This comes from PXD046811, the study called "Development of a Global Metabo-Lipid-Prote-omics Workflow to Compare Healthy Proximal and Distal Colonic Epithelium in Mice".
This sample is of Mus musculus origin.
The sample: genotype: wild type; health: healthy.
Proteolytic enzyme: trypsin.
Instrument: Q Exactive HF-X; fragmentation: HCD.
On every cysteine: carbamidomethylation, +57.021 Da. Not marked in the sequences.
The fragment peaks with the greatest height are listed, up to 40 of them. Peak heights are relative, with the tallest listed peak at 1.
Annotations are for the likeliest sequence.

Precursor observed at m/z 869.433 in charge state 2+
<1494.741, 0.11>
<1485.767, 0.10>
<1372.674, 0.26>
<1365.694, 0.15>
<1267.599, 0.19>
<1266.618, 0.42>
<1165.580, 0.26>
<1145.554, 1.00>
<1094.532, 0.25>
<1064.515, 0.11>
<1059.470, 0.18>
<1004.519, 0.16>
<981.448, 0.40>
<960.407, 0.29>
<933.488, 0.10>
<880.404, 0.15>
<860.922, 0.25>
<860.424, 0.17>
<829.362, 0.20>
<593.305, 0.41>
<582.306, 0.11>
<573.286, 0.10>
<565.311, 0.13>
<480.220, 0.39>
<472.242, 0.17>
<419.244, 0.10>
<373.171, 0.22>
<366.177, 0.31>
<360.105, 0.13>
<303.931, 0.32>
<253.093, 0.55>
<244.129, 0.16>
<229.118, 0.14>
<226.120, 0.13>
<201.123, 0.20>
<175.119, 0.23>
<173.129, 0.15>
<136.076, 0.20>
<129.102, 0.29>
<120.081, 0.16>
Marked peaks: 175.119 y_1; 226.120 b_2-H2O; 244.129 b_2; 373.171 b_3; 419.244 y_3; 472.242 b_4; 573.286 b_5; 860.424 prec-H2O++; 860.922 prec-NH3++; 880.404 y_7; 981.448 y_8; 1094.532 y_9; 1165.580 y_10; 1266.618 y_11; 1365.694 y_12; 1494.741 y_13
Proposed sequence: DKEVTALTSQMDMLR
Match confidence: 0.99
PTMs: none | Formula: C71H124N20O26S2 | Theoretical neutral mass: 1736.8437 Da | Matched intensity: 35% | Backbone bonds with an ion: 9 of 14 | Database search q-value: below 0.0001 | Neutral mass: 1736.851 Da | Order not shown by the fragments: D1-K2, S9-D12, M13-L14